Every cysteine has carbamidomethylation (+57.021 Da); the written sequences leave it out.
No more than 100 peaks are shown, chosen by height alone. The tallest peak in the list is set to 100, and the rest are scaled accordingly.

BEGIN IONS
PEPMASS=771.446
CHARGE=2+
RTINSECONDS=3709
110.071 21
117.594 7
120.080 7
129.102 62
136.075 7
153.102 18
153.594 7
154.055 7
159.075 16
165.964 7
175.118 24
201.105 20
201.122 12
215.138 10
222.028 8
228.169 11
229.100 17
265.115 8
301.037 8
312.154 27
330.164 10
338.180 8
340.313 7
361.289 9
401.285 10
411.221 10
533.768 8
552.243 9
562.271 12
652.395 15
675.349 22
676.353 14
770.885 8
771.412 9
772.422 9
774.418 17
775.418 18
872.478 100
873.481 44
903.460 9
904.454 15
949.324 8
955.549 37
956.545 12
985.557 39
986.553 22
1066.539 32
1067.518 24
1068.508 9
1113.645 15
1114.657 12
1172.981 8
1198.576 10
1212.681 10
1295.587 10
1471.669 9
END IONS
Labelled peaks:
y1	175.118
y7	775.418
y8	872.478
y9	985.557
y10	1113.645
b3	330.164
b3-H2O	312.154
b4-H2O	411.221
b6-H2O	652.395
a2	215.138
y8 M+1	873.481
y9 M+1	986.553
y10 M+1	1114.657
Best hit: ELSVKLPTASEVIR (strong, 90%)
PTMs: none | Intensity explained: 37% | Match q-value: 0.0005 | Protein: Transcriptional regulator, MarR family (NITMOv2_3818, A0A0K2GGW6) | Species: Nitrospira moscoviensis | Order not shown by the fragments: E1-S3, T8-I13
Apparently also in the isolation window: TGSPMYEVLSHYR, 2+, precursor 770.36. Ions: b2 159.075, y2 338.180, y4 562.271, y5 675.349, y6 774.418, y7 903.460

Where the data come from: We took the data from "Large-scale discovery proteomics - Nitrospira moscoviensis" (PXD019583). The sample was obtained from Nitrospira moscoviensis. Conditions of this sample: run type: fraction series; strain: M-1; genome: NZ_CP011801.1; material: cells; medium: NOB mineral salts medium with nitrite; setting: membrane bioreactor, steady state; extract: soluble protein fraction, high pH reversed-phase fractionated; fraction: high pH fraction 5. Protease: trypsin. The experiment used Q Exactive as its mass spectrometer.